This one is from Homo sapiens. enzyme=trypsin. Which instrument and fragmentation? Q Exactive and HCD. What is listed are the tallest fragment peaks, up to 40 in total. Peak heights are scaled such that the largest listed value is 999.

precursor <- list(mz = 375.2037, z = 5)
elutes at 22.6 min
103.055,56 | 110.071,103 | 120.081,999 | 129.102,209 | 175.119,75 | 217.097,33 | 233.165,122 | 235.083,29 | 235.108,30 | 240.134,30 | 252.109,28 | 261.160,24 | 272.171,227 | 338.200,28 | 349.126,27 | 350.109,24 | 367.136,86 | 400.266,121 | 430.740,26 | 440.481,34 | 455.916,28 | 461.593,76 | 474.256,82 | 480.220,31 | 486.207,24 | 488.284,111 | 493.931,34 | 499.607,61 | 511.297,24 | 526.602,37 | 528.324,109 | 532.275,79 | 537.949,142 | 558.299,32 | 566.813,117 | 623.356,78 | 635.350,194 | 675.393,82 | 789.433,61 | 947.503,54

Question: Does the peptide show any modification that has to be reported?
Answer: Modifications to report: none.

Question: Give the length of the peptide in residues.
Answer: It contains 16 residues.

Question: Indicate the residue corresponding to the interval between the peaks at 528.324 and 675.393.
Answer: The observed gap, 147.069, agrees with the residue mass of phenylalanine (F), 147.068.

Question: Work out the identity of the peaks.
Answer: y1+ 175.119; y2+ 272.171; y3+ 400.266; y4+ 528.324; y5+ 675.393; y5++ 338.200; y6+ 789.433; y7++ 430.740; y8+ 947.503; y8++ 474.256; y10++ 566.813; y11++ 623.356; y12+++ 461.593; y13+++ 499.607; y14+++ 537.949; b2+ 261.160; y4-NH3+ 511.297; y10-NH3++ 558.299; a2+ 233.165; internal-NH 252.109; internal-DNH 367.136; internal-DNHL 480.220; imm. H 110.071; imm. F 120.081

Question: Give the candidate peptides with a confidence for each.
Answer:
  LFDNHLGKSANFQKPR, near certain, 99%